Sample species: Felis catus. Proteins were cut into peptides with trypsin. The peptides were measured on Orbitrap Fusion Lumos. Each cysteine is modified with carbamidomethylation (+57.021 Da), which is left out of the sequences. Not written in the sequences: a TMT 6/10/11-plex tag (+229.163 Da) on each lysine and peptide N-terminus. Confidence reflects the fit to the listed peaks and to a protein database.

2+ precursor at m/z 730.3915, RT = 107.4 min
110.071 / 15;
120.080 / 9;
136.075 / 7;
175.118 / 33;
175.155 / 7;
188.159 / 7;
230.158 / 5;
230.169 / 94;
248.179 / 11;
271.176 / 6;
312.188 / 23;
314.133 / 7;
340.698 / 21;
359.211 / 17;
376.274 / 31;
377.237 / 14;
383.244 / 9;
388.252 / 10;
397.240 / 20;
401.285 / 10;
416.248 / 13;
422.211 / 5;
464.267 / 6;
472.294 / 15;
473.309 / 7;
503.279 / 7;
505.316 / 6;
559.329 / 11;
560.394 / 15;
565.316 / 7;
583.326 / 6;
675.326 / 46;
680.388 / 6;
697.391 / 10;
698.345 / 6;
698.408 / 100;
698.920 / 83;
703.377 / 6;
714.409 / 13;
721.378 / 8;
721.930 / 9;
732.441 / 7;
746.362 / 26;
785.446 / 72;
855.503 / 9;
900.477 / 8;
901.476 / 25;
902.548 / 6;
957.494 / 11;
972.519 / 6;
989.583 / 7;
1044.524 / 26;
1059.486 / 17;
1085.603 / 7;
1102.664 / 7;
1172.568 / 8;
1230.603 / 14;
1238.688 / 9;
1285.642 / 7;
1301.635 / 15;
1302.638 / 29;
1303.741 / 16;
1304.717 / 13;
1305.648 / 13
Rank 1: WSGDAPSELLR
Reliability: high
PTMs: only the fixed ones; Chemical formula: C62[13C]4H103N16[15N]O20; Matched intensity: 39%; Bonds covered: 8 of 10; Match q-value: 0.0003; Protein match: J domain-containing protein (DNAJC12, A0ABI7Z2U6); Position in protein: 210-220; Protein's organism: Felis catus
Ion assignments: 175.118 = y1, 230.169 = cleaved tag, 271.176 = y2-NH3, 314.133 = int PSE, 388.252 = a1, 401.285 = y3, 416.248 = b1, 503.279 = b2, 675.326 = b4, 697.391 = y6-NH3, 714.409 = y6, 721.378 = prec-H2O 2+, 746.362 = b5, 785.446 = y7, 900.477 = y8, 957.494 = y9, 1044.524 = y10, 1059.486 = b8, 1172.568 = b9, 1285.642 = b10